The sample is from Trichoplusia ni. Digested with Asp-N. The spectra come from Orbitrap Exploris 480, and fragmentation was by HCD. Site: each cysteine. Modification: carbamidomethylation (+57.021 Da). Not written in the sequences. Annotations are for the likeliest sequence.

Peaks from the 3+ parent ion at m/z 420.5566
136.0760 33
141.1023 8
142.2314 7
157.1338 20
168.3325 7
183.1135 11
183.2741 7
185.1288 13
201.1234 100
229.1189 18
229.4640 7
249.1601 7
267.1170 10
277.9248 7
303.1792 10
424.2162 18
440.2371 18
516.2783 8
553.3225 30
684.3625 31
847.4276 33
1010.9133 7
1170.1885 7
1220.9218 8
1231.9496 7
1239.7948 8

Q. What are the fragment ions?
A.
136.0760	imm. Y
157.1338	int LA-28
185.1288	int LA
201.1234	a(2)
229.1189	b(2)
303.1792	y(2)
424.2162	y(6)(2+)
440.2371	y(3)
516.2783	y(8)(2+)
553.3225	y(4)
684.3625	y(5)
847.4276	y(6)

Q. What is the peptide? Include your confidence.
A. DLALYMLHQR (confidence 99%)

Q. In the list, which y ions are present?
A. y2, y3, y4, y5, y6 and y8.